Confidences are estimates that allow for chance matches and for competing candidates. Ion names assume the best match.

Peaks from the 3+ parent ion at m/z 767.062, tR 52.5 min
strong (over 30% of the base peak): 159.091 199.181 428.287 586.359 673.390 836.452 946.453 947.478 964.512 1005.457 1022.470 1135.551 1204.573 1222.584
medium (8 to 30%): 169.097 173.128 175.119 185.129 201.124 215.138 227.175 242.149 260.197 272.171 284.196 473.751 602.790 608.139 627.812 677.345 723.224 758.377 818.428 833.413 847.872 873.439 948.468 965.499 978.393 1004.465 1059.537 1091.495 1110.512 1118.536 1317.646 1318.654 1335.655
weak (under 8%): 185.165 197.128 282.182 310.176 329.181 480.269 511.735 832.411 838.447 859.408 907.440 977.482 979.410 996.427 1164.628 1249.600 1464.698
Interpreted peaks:
260.20 y2 +LK
428.29 y4 +PA
586.36 y6 +GT
673.39 y7 +S
836.45 y8 +Y
964.51 y9 +Q
1164.63 y11 +SI
227.18 b2 +IL
907.44 b8
1022.47 b9 +D
511.74 b9(2+)
1135.55 b10 +I
1222.58 b11 +S
1335.66 b12 +I
947.48 y9-NH3
473.75 y9-H2O(2+)
1004.47 b9-H2O
1005.46 b9-NH3
1118.54 b10-NH3
1204.57 b11-H2O
602.79 b11-H2O(2+)
1317.65 b12-H2O
1318.65 b12-NH3
199.18 a2
169.10 PA internal
173.13 IS-CO internal
185.13 AL internal
201.12 IS internal
242.15 IQ internal
282.18 PAL internal
329.18 SIQ internal
159.09 immonium W
Candidates, best first:
- ILWANHGDDISIQYSGTPALK, probability 0.50
- ILWANHGDDISLQYSGTPALK, probability 0.50
Leucine and isoleucine cannot be told apart here.
Measured neutral mass: 2298.164 Da

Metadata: Pellets lysed in LDS buffer with bead-beating, short SDS-PAGE, single-band in-gel reduction, iodoacetamide alkylation and trypsin digestion. NanoLC C18 60 min gradient on a Q Exactive HF, Top20 data-dependent acquisition, spectral counting. Sample details: organism: Frankia alni; strain: ACN14a. The protease used was trypsin. Note that the instrument was Q Exactive HF.